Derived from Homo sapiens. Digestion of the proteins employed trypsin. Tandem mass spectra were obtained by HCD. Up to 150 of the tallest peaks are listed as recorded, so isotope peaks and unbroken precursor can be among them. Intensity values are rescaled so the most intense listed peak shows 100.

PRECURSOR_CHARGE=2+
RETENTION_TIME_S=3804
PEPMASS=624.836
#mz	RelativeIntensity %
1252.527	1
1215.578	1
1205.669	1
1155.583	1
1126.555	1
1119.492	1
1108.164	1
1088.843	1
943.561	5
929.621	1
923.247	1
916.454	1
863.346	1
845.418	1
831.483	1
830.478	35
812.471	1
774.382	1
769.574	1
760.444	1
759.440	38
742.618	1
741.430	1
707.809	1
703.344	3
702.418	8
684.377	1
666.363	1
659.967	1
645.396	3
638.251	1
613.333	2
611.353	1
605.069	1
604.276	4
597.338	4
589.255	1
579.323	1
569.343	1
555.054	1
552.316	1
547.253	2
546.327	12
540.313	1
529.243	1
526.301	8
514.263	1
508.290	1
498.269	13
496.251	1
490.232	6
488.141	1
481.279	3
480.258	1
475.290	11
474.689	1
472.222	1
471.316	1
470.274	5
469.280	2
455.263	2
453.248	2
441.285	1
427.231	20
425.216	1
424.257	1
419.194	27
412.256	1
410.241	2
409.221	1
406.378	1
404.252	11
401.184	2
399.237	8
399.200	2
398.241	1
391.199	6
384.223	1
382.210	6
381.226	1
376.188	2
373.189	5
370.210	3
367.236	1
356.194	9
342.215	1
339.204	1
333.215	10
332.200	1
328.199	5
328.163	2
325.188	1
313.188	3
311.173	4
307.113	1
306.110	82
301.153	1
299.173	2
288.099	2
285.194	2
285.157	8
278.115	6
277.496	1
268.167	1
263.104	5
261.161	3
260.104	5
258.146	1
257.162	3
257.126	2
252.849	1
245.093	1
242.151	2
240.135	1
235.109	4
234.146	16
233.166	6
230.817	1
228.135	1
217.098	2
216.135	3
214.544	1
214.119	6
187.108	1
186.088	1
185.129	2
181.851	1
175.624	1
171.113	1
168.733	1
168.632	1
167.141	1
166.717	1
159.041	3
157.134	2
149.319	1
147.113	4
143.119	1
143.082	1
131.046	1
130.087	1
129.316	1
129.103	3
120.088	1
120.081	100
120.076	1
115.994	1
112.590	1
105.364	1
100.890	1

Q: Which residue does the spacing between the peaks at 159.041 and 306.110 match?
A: The gap is 147.069, which matches phenylalanine (F), residue mass 147.068.

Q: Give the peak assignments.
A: {"147.113": "y1", "234.146": "y2", "333.215": "y3", "404.252": "y4", "475.290": "y5", "546.327": "y6", "645.396": "y7", "702.418": "y8", "759.440": "y9", "830.478": "y10", "943.561": "y11", "159.041": "b1", "306.110": "b2", "419.194": "b3", "490.232": "b4", "547.253": "b5", "604.276": "b6", "703.344": "b7", "774.382": "b8", "845.418": "b9", "916.454": "b10", "129.103": "y1-H2O", "130.087": "y1-NH3", "216.135": "y2-H2O", "741.430": "y9-H2O", "812.471": "y10-H2O", "288.099": "b2-H2O", "401.184": "b3-H2O", "472.222": "b4-H2O", "529.243": "b5-H2O", "131.046": "a1", "278.115": "a2", "391.199": "a3", "143.082": "internal-AA", "143.119": "internal-VA-CO", "157.134": "internal-LA-CO", "171.113": "internal-VA", "185.129": "internal-LA", "186.088": "internal-AGG", "187.108": "internal-VS", "214.119": "internal-GGV", "228.135": "internal-GVA", "233.166": "internal-FL-CO", "240.135": "internal-AVS-H2O", "242.151": "internal-LAG", "258.146": "internal-AVS", "261.161": "internal-FL", "285.157": "internal-AGGV", "299.173": "internal-LAGG", "313.188": "internal-VAAA", "332.200": "internal-FLA", "120.081": "immonium F", "307.113": "b2 isotope", "760.444": "y9 isotope", "831.483": "y10 isotope"}

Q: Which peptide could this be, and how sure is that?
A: [Carbamyl]-DFLAGGVAAAVSK
Match confidence: secure, 99%

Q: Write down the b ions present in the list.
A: b1, b2, b3, b4, b5, b6, b7, b8, b9 and b10.